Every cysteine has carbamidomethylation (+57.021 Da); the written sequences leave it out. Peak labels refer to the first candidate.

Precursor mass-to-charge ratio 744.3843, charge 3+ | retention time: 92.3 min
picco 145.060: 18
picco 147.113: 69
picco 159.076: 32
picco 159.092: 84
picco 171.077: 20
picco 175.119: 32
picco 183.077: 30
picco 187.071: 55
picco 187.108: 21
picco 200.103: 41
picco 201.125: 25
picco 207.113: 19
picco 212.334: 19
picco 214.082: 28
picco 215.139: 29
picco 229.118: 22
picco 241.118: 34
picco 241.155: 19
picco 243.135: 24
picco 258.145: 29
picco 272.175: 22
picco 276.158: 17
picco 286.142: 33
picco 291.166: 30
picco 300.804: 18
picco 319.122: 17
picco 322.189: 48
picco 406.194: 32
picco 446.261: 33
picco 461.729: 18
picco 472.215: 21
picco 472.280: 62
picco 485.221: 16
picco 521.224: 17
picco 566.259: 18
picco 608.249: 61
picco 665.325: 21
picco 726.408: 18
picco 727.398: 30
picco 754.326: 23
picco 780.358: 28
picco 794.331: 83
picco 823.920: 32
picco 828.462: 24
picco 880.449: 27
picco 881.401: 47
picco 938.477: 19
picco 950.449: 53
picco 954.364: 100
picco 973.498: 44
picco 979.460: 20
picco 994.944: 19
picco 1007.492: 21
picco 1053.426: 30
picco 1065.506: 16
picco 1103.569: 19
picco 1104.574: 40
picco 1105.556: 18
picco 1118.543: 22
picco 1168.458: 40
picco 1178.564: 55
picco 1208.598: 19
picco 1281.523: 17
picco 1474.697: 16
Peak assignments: 147.113 y1 +K, 472.280 y4 +PLD, 828.462 y7 +PMK, 1208.598 y10 +HDQ, 823.920 y14²⁺, 973.498 y16²⁺ +WL, 187.071 b2 +N(+0.98)A, 286.142 b3 +V, 472.215 b4 +W, 880.449 b15²⁺, 159.076 a2, 258.145 a3, 159.092 immonium W
Likeliest peptide: N(+0.98)AVWLSTIHHDQPMKPLDK
Certainty: 80%
Other contenders: none found
Neutral mass: 2230.131 Da

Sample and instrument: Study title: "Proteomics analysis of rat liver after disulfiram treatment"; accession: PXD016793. Source species: Rattus norvegicus. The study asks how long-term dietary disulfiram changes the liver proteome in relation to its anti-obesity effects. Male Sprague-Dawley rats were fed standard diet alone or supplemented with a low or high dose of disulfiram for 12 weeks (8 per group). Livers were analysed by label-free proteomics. Sample details: strain: Sprague-Dawley; material: liver; treatment: none (standard diet alone); dose: 0 mg/kg body weight; medium: standard diet; time: 12 weeks. Digestion enzyme: trypsin. The fragmentation method was HCD, and the measurements were made on Q Exactive.